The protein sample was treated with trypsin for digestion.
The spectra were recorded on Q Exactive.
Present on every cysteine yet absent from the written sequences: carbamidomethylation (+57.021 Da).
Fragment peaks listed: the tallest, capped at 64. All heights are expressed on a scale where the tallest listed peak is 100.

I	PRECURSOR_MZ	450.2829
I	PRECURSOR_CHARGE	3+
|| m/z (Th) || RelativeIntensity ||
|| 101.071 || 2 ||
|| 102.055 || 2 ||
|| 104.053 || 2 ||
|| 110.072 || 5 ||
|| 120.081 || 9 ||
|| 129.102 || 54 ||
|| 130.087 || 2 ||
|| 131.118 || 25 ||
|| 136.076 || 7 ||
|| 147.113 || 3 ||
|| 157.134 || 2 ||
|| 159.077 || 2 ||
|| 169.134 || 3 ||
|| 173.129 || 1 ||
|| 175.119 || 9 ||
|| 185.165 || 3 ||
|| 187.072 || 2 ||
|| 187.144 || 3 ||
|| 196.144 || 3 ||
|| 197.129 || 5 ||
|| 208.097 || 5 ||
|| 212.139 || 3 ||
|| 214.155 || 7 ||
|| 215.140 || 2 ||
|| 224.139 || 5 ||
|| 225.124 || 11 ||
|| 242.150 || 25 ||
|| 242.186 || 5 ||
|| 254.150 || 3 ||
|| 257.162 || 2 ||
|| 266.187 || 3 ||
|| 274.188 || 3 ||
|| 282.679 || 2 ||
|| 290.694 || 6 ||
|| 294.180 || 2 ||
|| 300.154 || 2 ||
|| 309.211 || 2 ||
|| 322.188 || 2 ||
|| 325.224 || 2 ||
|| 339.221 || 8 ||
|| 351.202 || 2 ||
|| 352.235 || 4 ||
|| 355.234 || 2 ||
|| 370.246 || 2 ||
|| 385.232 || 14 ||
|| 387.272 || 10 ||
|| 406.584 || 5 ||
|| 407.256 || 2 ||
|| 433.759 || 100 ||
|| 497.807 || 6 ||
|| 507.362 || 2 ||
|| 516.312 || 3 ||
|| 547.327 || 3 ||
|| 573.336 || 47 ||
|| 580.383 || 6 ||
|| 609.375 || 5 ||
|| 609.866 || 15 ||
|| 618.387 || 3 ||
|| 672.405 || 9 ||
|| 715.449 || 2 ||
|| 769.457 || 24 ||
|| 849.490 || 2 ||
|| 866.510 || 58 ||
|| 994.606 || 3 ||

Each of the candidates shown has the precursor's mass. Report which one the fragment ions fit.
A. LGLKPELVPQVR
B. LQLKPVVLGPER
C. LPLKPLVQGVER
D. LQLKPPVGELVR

Pick D, LQLKPPVGELVR. b and y ions matched: 3 for A, 12 for B, 2 for C and 17 for D.

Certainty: 99%
Peak labels:
- 433.759: y8^2
- 866.510: y8
- 573.336: y5
- 242.150: b2
- 769.457: y7
- 609.866: y11-NH3^2
- 385.232: y7^2
- 225.124: b2-NH3
- 387.272: y3
- 175.119: y1
- 672.405: y6
- 339.221: b6^2
- 214.155: a2
- 290.694: b5^2
- 497.807: y9^2
- 580.383: b5
- 224.139: b2-H2O
- 197.129: int(PV)
- 242.186: int(LK)
- 609.375: y11-H2O^2
- 254.150: int(PVG)
- 516.312: y4
- 994.606: y9
- 274.188: y2
- 169.134: int(PV-CO)
- 351.202: int(PPVG)
- 849.490: y8-NH3
- 102.055: imm. E
- 300.154: int(GEL)
- 101.071: imm. Q
- 355.234: b3
- 294.180: int(PPV)
- 257.162: y2-NH3
- 370.246: y3-NH3
- 159.077: int(GE-CO)
- 187.072: int(GE)